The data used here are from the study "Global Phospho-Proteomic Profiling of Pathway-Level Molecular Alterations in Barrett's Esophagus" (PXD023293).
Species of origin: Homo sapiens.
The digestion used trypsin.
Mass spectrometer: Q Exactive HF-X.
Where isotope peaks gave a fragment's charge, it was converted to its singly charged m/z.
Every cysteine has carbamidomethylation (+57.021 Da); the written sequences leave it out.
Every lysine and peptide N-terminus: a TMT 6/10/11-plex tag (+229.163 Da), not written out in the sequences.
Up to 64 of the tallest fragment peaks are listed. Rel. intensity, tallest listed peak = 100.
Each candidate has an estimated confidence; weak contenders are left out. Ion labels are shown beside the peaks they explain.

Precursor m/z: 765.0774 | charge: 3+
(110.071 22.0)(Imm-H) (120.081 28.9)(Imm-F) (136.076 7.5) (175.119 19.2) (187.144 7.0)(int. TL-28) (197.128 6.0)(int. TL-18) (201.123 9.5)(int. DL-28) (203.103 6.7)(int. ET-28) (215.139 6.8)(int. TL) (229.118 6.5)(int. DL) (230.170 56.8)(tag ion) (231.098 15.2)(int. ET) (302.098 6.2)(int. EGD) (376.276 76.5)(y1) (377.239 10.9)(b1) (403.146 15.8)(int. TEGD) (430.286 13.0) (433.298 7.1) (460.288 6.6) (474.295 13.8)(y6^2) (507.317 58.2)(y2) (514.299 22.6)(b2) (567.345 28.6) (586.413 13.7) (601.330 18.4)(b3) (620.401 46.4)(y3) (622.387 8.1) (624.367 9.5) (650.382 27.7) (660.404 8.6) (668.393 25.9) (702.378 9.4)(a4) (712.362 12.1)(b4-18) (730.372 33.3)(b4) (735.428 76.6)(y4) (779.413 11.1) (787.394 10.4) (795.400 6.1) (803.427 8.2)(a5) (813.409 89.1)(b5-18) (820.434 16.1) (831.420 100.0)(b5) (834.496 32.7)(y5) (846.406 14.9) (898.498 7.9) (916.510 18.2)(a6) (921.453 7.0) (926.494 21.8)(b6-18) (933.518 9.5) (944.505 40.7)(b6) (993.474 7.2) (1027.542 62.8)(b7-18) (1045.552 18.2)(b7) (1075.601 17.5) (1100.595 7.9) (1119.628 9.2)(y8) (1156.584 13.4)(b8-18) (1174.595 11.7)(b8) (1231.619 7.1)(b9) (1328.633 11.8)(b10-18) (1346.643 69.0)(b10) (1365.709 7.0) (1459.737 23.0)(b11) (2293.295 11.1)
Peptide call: FHSETLTEGDLVDLMK [0.99]
Modified residues: only the fixed ones; Molecular formula: C96[13C]8H167N21[15N]2O32S; Monoisotopic mass: 2292.2077 Da; Mass error: +1.2 ppm; Cleavages seen: 15 of 15; Protein: Carbonyl reductase [NADPH] 3 (CBR3, O75828); Protein's organism: Homo sapiens; Order not shown by the fragments: none